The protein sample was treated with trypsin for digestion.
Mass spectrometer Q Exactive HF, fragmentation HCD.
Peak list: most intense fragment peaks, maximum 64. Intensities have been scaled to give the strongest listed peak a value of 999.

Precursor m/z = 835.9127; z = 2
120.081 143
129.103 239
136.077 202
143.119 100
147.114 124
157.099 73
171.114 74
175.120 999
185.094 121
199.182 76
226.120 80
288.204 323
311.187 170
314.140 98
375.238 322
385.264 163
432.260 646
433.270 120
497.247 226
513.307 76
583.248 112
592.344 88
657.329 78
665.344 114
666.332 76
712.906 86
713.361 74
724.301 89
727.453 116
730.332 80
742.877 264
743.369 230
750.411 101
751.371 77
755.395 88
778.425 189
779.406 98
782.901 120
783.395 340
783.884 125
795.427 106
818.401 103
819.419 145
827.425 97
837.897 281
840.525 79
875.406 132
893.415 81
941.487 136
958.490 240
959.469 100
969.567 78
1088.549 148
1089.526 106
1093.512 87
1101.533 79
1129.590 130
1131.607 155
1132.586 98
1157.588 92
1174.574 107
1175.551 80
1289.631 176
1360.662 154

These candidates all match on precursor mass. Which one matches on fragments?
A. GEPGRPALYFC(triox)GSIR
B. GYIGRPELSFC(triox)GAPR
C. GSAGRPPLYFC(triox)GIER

Answer: A (GEPGRPALYFC(triox)GSIR). How many b and y ions does each candidate match? 13 for A, 1 for B and 1 for C.

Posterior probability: 90%
Annotated peaks:
mz,ion
175.120,y1
432.260,y4
288.204,y2
375.238,y3
742.877,y13²⁺
497.247,b5
136.077,imm Y
778.425,b8
1088.549,b10
120.081,imm F
941.487,b9
665.344,b7
583.248,y5
1174.574,y10
730.332,y6
657.329,y11-NH3²⁺